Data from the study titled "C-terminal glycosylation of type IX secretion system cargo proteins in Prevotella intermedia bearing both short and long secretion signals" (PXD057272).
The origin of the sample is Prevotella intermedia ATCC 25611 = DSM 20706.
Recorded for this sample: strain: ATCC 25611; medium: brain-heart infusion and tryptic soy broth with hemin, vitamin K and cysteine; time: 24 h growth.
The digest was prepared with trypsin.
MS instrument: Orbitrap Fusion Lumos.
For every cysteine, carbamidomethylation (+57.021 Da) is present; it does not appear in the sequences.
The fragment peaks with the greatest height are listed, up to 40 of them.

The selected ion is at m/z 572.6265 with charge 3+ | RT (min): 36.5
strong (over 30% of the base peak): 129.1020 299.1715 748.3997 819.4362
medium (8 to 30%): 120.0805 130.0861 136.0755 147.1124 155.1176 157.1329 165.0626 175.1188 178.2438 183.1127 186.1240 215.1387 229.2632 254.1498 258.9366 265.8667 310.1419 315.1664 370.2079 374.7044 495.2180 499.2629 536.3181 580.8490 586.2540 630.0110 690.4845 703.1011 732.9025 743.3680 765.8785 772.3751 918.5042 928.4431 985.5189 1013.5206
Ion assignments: y1-H2O at 129.1020 | imm(F) at 120.0805 | y4 at 586.2540 | y12++ at 765.8785 | y1 at 147.1124 | y2 at 310.1419 | y7 at 928.4431 | b3 at 315.1664 | y1-NH3 at 130.0861 | b2 at 186.1240
Plausible peptides:
* GKEINVFDKVFEM[Dioxidation]K (about even)
Precursor neutral mass: 1714.858 Da